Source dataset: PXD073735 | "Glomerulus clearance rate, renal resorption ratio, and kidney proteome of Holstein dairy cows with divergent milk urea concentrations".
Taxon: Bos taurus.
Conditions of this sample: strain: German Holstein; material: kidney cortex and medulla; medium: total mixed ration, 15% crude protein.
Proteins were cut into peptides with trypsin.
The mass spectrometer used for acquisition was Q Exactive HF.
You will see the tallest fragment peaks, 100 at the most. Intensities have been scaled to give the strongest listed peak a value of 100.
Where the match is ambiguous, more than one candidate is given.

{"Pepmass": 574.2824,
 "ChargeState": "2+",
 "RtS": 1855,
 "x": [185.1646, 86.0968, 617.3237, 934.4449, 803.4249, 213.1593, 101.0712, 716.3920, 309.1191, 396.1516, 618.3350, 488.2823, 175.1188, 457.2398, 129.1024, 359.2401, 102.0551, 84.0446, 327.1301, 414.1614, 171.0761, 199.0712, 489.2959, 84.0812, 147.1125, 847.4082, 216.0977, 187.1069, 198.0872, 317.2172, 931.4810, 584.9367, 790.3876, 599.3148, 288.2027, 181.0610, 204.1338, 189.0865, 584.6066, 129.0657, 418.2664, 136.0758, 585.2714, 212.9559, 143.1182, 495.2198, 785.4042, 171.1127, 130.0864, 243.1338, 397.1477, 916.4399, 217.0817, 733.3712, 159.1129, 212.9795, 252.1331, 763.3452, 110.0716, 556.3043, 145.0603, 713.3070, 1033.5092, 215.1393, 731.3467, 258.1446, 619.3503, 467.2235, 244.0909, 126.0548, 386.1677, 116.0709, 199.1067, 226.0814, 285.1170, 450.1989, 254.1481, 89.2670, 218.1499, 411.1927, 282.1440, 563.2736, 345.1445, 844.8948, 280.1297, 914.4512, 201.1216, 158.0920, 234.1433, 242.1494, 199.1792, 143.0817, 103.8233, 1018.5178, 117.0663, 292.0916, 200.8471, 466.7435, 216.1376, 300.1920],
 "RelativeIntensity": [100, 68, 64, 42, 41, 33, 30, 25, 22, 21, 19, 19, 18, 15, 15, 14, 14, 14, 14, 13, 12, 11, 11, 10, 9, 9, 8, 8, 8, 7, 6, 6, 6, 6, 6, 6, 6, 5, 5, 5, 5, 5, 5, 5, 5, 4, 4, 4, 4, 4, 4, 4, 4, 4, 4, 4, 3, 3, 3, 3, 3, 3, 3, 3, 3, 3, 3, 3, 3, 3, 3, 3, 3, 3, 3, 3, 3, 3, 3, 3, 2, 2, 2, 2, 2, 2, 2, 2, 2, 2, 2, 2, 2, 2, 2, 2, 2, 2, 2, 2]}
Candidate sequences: {"ESQSVEEALR": "99%"}
Modifications: none
Chemical formula: C46H78N14O20
Source protein: GMP synthase [glutamine-hydrolyzing] (GMPS, A0A3Q1LUN6)
Location: 300-309
Species: Bos taurus
Neutral mass: 1146.550 Da
Explained peaks: 84.0446 -> E-H2O immonium, 86.0968 -> L/I immonium, 101.0712 -> Q immonium, 102.0551 -> a1, 158.0920 -> y1-NH3, 175.1188 -> y1, 189.0865 -> a2, 199.0712 -> b2-H2O, 217.0817 -> b2, 288.2027 -> y2, 327.1301 -> b3-H2O, 359.2401 -> y3, 414.1614 -> b4-H2O, 457.2398 -> y8-H2O++, 488.2823 -> y4, 599.3148 -> y5-H2O, 617.3237 -> y5, 716.3920 -> y6, 803.4249 -> y7, 914.4512 -> y8-NH3, 931.4810 -> y8, 1018.5178 -> y9